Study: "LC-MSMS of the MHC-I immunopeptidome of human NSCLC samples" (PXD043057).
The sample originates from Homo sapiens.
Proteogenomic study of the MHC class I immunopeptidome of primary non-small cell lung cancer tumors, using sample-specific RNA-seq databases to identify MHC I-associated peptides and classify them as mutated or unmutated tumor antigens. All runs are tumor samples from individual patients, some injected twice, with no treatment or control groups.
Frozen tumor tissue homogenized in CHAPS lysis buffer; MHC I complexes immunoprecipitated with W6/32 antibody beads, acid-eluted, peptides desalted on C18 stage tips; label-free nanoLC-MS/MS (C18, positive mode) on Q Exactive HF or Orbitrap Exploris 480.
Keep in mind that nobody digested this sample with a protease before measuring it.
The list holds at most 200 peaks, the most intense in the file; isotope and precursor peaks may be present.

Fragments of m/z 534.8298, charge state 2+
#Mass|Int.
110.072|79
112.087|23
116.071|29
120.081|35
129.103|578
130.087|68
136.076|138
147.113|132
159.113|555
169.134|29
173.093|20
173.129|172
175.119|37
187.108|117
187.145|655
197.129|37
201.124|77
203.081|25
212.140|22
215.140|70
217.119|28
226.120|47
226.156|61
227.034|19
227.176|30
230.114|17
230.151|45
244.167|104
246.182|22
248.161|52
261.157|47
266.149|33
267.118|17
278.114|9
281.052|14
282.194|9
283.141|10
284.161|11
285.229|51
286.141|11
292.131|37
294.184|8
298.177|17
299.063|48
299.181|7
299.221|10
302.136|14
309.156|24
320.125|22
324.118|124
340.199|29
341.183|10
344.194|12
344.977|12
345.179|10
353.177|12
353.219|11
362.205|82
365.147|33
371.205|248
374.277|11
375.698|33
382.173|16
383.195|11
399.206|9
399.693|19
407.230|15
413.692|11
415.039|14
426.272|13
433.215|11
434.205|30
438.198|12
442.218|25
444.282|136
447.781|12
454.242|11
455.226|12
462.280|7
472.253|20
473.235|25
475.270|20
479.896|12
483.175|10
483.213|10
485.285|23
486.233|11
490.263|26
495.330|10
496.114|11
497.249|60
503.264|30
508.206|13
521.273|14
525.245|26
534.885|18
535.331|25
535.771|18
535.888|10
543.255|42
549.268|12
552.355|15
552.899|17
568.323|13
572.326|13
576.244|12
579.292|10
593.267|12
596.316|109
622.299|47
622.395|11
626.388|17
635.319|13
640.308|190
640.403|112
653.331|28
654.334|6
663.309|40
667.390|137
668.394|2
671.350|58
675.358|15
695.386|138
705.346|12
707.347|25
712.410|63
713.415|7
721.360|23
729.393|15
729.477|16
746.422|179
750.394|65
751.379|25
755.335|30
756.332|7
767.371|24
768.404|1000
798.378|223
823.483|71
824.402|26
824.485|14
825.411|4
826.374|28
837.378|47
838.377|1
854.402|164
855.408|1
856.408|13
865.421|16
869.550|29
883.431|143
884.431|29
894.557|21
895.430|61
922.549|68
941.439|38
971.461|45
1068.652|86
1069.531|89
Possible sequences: {"RVDPQVKVK": "90%"}
Mods: none; Chemical formula: C47H85N15O13; Theoretical neutral mass: 1067.6451 Da; Precursor mass error: -0.1 ppm; Share of listed intensity explained: 20%; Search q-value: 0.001; Protein: Actin filament-associated protein 1-like 1 (AFAP1L1, Q8TED9); Observed mass: 1067.645 Da; Stretches of unproven order: R1-D3, P4-Q5
Peak assignments:
147.113 → y1
246.182 → y2
374.277 → y3
371.205 → b3
596.316 → b5
695.386 → b6
823.483 → b7
922.549 → b8
129.103 → y1-H2O
130.087 → y1-NH3
226.120 → b4-NH3(2+)
579.292 → b5-NH3
568.323 → a5
667.390 → a6
894.557 → a8
1068.652 → parent
112.087 → imm(R-NH3)
668.394 → a6+i
824.485 → b7+i